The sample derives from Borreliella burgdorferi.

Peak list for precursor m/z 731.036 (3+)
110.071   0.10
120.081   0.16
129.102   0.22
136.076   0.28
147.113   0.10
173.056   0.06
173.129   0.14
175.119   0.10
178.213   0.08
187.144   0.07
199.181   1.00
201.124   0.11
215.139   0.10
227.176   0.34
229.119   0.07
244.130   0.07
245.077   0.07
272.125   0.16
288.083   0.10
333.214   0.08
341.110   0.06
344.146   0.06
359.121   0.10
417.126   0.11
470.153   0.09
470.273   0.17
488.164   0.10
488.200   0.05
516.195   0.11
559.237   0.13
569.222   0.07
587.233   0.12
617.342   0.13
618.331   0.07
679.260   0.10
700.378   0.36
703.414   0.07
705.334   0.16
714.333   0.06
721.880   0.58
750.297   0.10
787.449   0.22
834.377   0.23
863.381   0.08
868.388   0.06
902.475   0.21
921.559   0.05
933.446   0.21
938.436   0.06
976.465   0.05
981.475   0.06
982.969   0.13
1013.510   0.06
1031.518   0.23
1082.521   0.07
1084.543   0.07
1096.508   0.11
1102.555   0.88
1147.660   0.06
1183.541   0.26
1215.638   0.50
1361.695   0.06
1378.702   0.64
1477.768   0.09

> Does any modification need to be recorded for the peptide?
Yes, the peptide has deamidation on N4.

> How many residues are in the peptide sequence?
The peptide is 20 residues long.

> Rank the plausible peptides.
* LIAN(+0.98)GDEVYIAEDGLFHSVK [almost certain]

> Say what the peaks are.
immonium H at 110.071; immonium F at 120.081; y1-H2O at 129.102; immonium Y at 136.076; y1 at 147.113; internal N(+0.98)G at 173.056; a2 at 199.181; internal EV-CO at 201.124; b2 at 227.176; internal EV at 229.119; internal DE at 245.077; internal N(+0.98)GD at 288.083; y3 at 333.214; internal DEV at 344.146; internal AN(+0.98)GD at 359.121; internal N(+0.98)GDE at 417.126; y5 at 617.342; b7 at 714.333; y7 at 787.449; y8 at 902.475; y17-H2O++ at 938.436; b9 at 976.465; y18++ at 982.969; y9-H2O at 1013.510; y9 at 1031.518; y10-H2O at 1084.543; y10 at 1102.555; y11 at 1215.638; y12 at 1378.702; y13 at 1477.768

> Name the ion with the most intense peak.
The m/z 199.181 peak is a2, meaning the first 2 residues (LI), charge 1+, minus CO.

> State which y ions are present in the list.
y1, y3, y5, y7, y8, y9, y10, y11, y12, y13 and y18.